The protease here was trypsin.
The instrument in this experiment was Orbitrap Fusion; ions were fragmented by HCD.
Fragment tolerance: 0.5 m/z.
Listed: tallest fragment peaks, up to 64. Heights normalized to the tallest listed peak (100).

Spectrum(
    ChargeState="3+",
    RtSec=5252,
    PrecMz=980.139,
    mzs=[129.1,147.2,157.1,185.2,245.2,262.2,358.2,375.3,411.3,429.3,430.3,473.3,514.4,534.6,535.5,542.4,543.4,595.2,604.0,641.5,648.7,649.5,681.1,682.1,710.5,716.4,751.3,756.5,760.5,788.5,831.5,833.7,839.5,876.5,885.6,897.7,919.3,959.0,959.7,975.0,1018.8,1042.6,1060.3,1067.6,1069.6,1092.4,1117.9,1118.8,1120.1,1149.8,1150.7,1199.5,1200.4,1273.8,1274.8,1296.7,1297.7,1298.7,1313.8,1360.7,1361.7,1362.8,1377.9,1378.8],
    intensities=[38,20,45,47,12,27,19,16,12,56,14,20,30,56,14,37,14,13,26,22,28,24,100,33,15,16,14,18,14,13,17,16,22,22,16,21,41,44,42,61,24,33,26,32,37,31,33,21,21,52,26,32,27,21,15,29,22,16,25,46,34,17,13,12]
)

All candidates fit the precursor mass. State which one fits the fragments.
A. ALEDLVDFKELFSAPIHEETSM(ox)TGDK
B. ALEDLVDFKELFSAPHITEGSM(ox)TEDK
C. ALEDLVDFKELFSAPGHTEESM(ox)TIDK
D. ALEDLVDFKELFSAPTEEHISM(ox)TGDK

Choice C (ALEDLVDFKELFSAPGHTEESM(ox)TIDK). b and y ions matched: 19 for A, 20 for B, 23 for C and 18 for D.

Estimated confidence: 99%
Ion assignments: 147.2 [y1], 262.2 [y2], 375.3 [y3], 710.5 [y6], 839.5 [y7], 1069.6 [y9], 604.0 [y10^2+], 1360.7 [y12], 681.1 [y12^2+], 716.4 [y13^2+], 833.7 [y15^2+], 1018.8 [y18^2+], 1092.4 [y19^2+], 1149.8 [y20^2+], 1199.5 [y21^2+], 1377.9 [y24^2+], 185.2 [b2], 429.3 [b4], 542.4 [b5], 641.5 [b6], 756.5 [b7], 129.1 [y1-H2O], 245.2 [y2-NH3], 358.2 [y3-NH3], 411.3 [b4-H2O], 157.1 [a2], 514.4 [a5], 1273.8 [b11 or b23-H2O^2+], 430.3 [b4 isotope], 543.4 [b5 isotope], 1361.7 [y12 isotope]